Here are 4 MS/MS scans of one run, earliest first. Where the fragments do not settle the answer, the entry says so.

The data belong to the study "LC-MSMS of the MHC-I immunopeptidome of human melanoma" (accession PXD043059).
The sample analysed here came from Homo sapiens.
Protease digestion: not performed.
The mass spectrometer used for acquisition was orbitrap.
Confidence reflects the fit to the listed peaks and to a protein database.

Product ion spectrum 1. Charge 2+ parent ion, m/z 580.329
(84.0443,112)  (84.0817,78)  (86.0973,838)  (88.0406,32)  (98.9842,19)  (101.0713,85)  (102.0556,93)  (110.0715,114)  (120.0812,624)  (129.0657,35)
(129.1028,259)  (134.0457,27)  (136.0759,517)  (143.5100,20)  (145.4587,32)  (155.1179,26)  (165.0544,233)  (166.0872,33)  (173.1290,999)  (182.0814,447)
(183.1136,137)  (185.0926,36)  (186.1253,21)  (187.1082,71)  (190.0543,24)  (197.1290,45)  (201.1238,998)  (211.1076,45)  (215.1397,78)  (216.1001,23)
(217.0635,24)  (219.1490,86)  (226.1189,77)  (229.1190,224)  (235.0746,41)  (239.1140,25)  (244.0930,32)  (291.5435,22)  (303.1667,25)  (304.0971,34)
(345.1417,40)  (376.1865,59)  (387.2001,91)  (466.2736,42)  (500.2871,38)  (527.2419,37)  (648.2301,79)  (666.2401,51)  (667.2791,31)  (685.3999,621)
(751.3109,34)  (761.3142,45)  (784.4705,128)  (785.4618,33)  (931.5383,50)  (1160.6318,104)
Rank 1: EVFVGKIPRD, good
Formula: C53H86N14O15; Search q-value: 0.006
Annotated peaks: 201.1238 [a2] | 86.0973 [immonium L/I] | 120.0812 [immonium F] | 685.3999 [y6] | 229.1190 [b2] | 784.4705 [y7] | 84.0443 [immonium E-H2O] | 102.0556 [a1] | 387.2001 [y3] | 84.0817 [immonium K-NH3] | 376.1865 [b3] | 931.5383 [y8] | 211.1076 [b2-H2O] | 466.2736 [y8 2+] | 500.2871 [y4] | 88.0406 [immonium D] | 134.0457 [y1] | 186.1253 [internal GK]

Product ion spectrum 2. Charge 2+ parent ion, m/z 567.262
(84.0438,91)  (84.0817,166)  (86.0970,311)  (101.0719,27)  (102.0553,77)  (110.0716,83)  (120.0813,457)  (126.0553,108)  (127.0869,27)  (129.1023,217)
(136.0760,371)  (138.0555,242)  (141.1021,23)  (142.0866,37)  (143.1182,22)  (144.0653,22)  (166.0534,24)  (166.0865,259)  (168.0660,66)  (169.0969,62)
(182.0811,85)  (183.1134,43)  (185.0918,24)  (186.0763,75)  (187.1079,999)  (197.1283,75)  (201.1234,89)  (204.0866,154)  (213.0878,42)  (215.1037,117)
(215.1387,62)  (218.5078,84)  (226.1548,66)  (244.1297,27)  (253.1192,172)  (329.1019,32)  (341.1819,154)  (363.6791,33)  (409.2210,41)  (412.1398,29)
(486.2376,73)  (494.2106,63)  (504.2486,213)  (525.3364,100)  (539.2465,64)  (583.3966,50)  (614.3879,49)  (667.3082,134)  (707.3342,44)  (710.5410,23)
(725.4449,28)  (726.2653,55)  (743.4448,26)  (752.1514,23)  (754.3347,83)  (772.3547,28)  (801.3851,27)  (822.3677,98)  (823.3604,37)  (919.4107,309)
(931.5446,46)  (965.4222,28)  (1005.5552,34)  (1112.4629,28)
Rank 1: DVPDKYYSF, fair
Annotated peaks: 187.1079 [a2] | 120.0813 [immonium F] | 136.0760 [immonium Y] | 919.4107 [y7] | 166.0865 [y1] | 504.2486 [internal PDKY] | 253.1192 [y2] | 84.0817 [immonium K-NH3] | 341.1819 [internal PDK] | 667.3082 [internal PDKYY] | 215.1037 [b2] | 822.3677 [y6] | 197.1283 [internal VP] | 707.3342 [y5] | 213.0878 [internal PD] | 244.1297 [internal DK] | 185.0918 [internal PD-CO]

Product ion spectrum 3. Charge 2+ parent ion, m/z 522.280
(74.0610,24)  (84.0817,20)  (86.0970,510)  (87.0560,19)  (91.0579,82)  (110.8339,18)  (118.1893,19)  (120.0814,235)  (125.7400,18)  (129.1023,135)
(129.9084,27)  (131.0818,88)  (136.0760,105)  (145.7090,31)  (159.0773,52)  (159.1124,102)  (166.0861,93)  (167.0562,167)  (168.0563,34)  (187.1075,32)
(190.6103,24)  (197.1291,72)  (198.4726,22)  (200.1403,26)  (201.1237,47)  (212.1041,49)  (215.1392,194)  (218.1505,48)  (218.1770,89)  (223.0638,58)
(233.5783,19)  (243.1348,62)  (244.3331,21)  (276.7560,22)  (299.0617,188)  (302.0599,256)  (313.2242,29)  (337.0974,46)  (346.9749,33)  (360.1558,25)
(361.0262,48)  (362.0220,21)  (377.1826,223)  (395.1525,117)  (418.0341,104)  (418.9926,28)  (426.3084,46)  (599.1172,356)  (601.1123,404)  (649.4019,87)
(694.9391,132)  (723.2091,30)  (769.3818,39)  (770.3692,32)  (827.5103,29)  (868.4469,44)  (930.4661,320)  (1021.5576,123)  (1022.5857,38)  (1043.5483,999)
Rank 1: no reliable match

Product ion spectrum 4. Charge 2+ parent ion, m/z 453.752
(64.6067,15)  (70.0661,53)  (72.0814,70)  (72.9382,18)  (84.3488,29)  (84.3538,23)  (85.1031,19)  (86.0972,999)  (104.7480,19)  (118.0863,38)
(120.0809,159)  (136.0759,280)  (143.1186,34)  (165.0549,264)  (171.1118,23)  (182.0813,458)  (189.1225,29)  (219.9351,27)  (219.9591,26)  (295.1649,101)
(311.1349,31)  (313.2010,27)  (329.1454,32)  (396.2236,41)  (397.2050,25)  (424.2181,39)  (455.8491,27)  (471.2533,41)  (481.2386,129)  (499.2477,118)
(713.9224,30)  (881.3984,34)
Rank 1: no reliable match